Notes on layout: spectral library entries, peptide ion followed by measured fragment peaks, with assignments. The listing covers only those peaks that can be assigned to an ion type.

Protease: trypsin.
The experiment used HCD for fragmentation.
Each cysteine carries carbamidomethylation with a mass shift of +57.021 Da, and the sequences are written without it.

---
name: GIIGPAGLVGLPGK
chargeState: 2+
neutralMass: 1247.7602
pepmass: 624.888
mz: [129.1024, 130.0861, 143.1180, 147.1127, 171.1129, 204.1341, 301.1867, 339.2023, 454.7804, 471.2941, 495.2926, 570.3597, 740.4685, 811.4992, 908.5607, 965.5789]
rel_int: [4575, 1265, 7754, 3508, 3940, 1245, 10000, 3552, 3347, 1902, 1498, 1577, 2157, 1159, 1681, 2717]
ion: ["y1-H2O", "y1-NH3", "a2", "y1", "b2", "y2", "y3", "internal IGPA", "y10 2+", "y5", "internal PAGLVG", "y6", "y8", "y9", "y10", "y11"]
Chance of being right: 99%

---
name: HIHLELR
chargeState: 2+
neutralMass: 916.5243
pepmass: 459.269
mz: [86.0970, 110.0717, 175.1192, 215.1394, 223.1555, 243.1348, 251.1504, 288.2032, 334.1987, 370.1986, 417.2454, 530.3313, 667.3889, 780.4731]
rel_int: [10000, 8481, 3223, 598, 6460, 795, 5767, 2607, 1486, 1133, 538, 1588, 5098, 1527]
ion: ["immonium L/I", "immonium H", "y1", "internal LE-CO", "a2", "internal LE", "b2", "y2", "y5 2+", "b3-H2O", "y3", "y4", "y5", "y6"]
Chance of being right: 99%